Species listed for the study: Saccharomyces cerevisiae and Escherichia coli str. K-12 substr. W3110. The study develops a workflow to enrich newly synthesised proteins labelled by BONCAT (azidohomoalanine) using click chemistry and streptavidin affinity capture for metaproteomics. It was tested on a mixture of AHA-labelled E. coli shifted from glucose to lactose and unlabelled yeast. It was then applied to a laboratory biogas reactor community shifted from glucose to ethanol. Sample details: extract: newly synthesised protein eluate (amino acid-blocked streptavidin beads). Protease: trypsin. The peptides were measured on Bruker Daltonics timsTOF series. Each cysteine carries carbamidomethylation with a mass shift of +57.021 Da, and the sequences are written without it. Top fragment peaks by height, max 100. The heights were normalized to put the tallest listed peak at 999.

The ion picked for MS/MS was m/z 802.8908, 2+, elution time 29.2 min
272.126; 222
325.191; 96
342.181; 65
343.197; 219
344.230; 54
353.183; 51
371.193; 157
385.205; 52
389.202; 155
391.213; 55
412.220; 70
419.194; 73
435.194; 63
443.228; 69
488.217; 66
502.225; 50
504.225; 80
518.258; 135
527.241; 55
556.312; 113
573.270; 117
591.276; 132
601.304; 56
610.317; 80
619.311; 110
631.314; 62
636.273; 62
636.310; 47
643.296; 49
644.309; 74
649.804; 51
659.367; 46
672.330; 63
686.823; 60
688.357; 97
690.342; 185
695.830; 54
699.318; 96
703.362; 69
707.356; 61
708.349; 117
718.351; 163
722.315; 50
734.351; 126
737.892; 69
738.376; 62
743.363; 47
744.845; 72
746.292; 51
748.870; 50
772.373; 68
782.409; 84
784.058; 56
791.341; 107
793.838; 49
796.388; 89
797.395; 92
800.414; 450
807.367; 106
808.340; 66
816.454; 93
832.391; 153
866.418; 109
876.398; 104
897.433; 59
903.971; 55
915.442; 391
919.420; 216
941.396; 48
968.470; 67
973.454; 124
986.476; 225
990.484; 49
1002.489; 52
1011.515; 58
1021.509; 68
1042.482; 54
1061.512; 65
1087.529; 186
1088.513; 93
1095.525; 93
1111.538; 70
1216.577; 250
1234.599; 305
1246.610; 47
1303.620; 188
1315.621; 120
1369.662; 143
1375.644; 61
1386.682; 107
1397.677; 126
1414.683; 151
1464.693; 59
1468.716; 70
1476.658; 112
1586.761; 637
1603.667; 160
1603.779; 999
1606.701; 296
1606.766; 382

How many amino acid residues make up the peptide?
The peptide is 16 residues long.

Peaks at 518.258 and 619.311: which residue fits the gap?
For a gap of 101.053, the match is threonine (T), with residue mass 101.048.

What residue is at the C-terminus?
Threonine, symbol T.

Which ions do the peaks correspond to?
389.202 -> y4; 504.225 -> y5 +D; 703.362 -> y7 +AK; 800.414 -> y8 +P; 915.442 -> y9 +D; 986.476 -> y10 +A; 1087.529 -> y11 +T; 1234.599 -> y12 +F; 272.126 -> b3 +VDG; 371.193 -> b4 +V; 518.258 -> b5 +F; 619.311 -> b6 +T; 690.342 -> b7 +A; 973.454 -> b10 +DPA; 1216.577 -> b12 +KD; 1414.683 -> b14 +PT; 743.363 -> b15^2 +A; 782.409 -> y8-H2O; 897.433 -> y9-H2O; 968.470 -> y10-H2O; 744.845 -> y15-NH3^2; 353.183 -> b4-H2O; 601.304 -> b6-H2O; 672.330 -> b7-H2O; 1397.677 -> b14-NH3; 1468.716 -> b15-NH3; 734.351 -> b15-H2O^2; 343.197 -> a4; 1386.682 -> a14; 412.220 -> int. DPAK; 419.194 -> int. DGVF; 610.317 -> int. PAKDPT

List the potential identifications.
{"VDGVFTADPAKDPTAT": "near certain, 99%"}